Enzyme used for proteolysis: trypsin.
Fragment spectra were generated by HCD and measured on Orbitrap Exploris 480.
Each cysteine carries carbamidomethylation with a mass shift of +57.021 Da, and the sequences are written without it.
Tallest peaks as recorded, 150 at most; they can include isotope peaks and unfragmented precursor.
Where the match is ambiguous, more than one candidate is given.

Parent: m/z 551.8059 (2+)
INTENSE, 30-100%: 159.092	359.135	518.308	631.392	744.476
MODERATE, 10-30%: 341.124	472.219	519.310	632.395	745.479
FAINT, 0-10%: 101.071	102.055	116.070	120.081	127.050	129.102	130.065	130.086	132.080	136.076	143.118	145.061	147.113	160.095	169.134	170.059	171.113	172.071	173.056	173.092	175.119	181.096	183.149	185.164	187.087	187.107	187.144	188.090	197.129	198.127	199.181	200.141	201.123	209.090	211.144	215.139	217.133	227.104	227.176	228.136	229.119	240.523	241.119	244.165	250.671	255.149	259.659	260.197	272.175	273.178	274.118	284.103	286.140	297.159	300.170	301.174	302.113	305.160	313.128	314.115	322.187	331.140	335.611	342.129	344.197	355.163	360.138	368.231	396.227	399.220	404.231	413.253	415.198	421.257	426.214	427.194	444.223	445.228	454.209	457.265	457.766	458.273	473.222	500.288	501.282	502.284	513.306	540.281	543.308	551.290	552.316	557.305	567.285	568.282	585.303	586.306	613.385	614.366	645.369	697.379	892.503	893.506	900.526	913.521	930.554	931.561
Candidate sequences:
1) GDWLLPVFR [0.99]
Mods: none | Elemental formula: C54H79N13O12 | Monoisotopic mass: 1101.5971 Da | Matched intensity: 84% | Bond coverage: 7 of 8 | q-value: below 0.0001 | Neutral mass: 1101.597 Da | Stretches of unproven order: G1-D2
Peak assignments: 175.12 is y1 | 322.19 is y2 | 421.26 is y3 | 518.31 is y4 | 259.66 is y4++ | 631.39 is y5 | 744.48 is y6 | 930.55 is y7 | 173.06 is b2 | 359.14 is b3 | 472.22 is b4 | 585.30 is b5 | 305.16 is y2-NH3 | 404.23 is y3-NH3 | 501.28 is y4-NH3 | 614.37 is y5-NH3 | 913.52 is y7-NH3 | 457.27 is y7-NH3++ | 341.12 is b3-H2O | 454.21 is b4-H2O | 145.06 is a2 | 331.14 is a3 | 444.22 is a4 | 557.31 is a5 | 169.13 is PV-CO internal | 183.15 is LP-CO internal | 197.13 is PV internal | 199.18 is LL-CO internal | 211.14 is LP internal | 227.18 is LL internal | 272.18 is WL-CO internal | 274.12 is DW-CO internal | 300.17 is WL internal | 302.11 is DW internal | 344.20 is PVF internal | 413.25 is WLL internal | 415.20 is DWL internal | 120.08 is immonium F | 159.09 is immonium W | 160.10 is immonium W M+1 | 273.18 is WL-CO internal M+1 | 301.17 is WL internal M+1 | 342.13 is b3-H2O M+1 | 360.14 is b3 M+1 | 445.23 is a4 M+1 | 457.77 is y7-NH3++ M+1 | 473.22 is b4 M+1 | 502.28 is y4-NH3 M+1 | 519.31 is y4 M+1 | 586.31 is b5 M+1 | 632.40 is y5 M+1 | 745.48 is y6 M+1 | 931.56 is y7 M+1